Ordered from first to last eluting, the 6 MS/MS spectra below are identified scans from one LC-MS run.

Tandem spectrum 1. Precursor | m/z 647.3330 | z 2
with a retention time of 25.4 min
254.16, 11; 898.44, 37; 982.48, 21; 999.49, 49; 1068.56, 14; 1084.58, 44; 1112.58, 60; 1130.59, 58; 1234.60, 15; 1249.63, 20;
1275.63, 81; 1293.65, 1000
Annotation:
ion	m/z
b2	254.16
b8	898.44
b9-NH3	982.48
b9	999.49
a10	1084.58
b10	1112.58
parent	1293.65
ID: RPRSSNAETLY (0.90)
Modifications: none | Protein's organism: Homo sapiens | Residues whose order the peaks leave open: R1-P2, R3-E8

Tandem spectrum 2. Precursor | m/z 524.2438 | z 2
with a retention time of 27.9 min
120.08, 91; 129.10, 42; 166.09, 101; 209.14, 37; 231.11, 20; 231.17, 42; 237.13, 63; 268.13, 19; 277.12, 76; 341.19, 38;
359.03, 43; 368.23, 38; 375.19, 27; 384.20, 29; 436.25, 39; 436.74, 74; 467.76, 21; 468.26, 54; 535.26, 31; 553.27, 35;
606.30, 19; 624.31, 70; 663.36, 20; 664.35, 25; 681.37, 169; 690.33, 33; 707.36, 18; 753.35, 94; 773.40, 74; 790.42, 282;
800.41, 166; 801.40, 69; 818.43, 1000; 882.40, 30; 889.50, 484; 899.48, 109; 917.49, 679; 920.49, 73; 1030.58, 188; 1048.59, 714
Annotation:
ion	m/z
y1	166.09
a2	209.14
b2	237.13
b5-H2O^2	268.13
y2-H2O	277.12
b5-H2O	535.26
b5	553.27
b6-H2O	606.30
b6	624.31
b7	753.35
b8	882.40
ID: HVSQTAEEF (0.90)
Modifications: none | Protein's organism: Homo sapiens | Residues whose order the peaks leave open: H1-V2, S3-T5
Further peaks fit a co-eluting peptide: KPRSPDHVL/2 at m/z 524.80, with y2 231.17, y3 368.23, b6 681.37, b7 818.43, b8 917.49, y8 920.49

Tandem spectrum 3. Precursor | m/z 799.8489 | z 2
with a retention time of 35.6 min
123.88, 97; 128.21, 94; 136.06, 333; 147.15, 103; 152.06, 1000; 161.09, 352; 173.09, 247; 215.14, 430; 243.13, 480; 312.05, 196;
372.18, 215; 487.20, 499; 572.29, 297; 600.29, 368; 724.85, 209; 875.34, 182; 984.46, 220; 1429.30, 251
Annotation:
ion	m/z
y2	161.09
int(TA)	173.09
a2	215.14
b2	243.13
b3	372.18
b4	487.20
a5	572.29
b5	600.29
ID: LEEDINSSM(+15.99)TNSTAA (0.90)
Modifications: oxidation on M9 | Protein's organism: Homo sapiens | Residues whose order the peaks leave open: L1-E2, N6-T13

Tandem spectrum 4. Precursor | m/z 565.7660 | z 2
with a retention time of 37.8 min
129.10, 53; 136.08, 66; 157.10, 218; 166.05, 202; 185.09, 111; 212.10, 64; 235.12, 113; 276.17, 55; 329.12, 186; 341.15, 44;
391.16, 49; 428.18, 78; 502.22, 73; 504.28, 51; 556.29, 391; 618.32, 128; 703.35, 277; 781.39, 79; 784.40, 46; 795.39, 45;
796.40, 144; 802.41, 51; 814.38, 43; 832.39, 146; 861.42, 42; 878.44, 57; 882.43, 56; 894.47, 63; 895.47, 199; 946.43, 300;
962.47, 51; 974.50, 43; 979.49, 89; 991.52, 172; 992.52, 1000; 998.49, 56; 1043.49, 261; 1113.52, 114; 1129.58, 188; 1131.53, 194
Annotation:
ion	m/z
immonium Y	136.08
a2	157.10
y1	166.05
b2	185.09
int(PN)	212.10
int(FK)	276.17
y2	329.12
int(PNE)	341.15
int(NEF)	391.16
b4	428.18
int(EFKV)	504.28
y4	556.29
b6	703.35
b7-H2O	784.40
b7	802.41
y6-H2O	814.38
y6	832.39
y7-CH4SO	882.43
y7	946.43
y8-CH4SO	979.49
y8	1043.49
ID: SPNEFKVYM(+15.99) (0.99)
Modifications: oxidation on M9 | Protein's organism: Homo sapiens | Residues whose order the peaks leave open: none

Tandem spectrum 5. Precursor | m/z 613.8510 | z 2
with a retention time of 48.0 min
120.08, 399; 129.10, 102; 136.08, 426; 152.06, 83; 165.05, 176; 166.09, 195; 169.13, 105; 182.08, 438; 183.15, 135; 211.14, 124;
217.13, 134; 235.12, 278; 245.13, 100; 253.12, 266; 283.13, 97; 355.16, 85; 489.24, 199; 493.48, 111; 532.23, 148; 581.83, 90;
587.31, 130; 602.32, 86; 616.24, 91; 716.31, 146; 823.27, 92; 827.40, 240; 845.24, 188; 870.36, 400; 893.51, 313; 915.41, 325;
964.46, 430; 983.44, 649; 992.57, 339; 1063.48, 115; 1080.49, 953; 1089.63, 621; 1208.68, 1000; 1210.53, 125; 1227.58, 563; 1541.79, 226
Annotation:
ion	m/z
immonium Y	136.08
y1	182.08
b2	235.12
y2	283.13
y7	893.51
y8	992.57
y9	1089.63
ID: HPVIERLVTY (0.99)
Modifications: none | Protein's organism: Homo sapiens | Residues whose order the peaks leave open: I4-V8

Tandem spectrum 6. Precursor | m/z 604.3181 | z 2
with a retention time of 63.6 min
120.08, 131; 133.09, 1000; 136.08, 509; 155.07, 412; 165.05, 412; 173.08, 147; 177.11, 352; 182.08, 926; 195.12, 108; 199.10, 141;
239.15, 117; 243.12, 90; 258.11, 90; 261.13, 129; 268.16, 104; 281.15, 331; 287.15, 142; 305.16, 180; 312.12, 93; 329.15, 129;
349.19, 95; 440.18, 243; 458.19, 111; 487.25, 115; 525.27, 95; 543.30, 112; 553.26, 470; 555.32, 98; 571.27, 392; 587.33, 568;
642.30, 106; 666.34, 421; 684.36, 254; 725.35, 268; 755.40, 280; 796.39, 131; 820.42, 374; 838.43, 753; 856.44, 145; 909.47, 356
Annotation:
ion	m/z
immonium Y	136.08
y1	182.08
int(EQ)	258.11
y2	281.15
b3-H2O	312.12
int(AEQ)	329.15
b4-H2O	440.18
b4	458.19
b5-H2O	553.26
b5	571.27
b6-H2O	666.34
b6	684.36
b7	755.40
b8-H2O	838.43
b8	856.44
b9-H2O	909.47
ID: EAEQILATAVY (0.99)
Modifications: none | Protein's organism: Homo sapiens | Residues whose order the peaks leave open: E1-Q4

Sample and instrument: The origin of the sample is Homo sapiens. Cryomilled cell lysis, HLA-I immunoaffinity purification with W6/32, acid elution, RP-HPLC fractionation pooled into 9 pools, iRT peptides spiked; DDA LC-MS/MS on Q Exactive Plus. Sample details: strain: C1R.B*35:01; material: B-lymphoblastoid cells; genotype: transfected with HLA-B*35:01; treatment: uninfected; extract: HLA class I peptides immunopurified with W6/32 antibody; fraction: pool 1. The analysis was done without digesting the sample with a protease.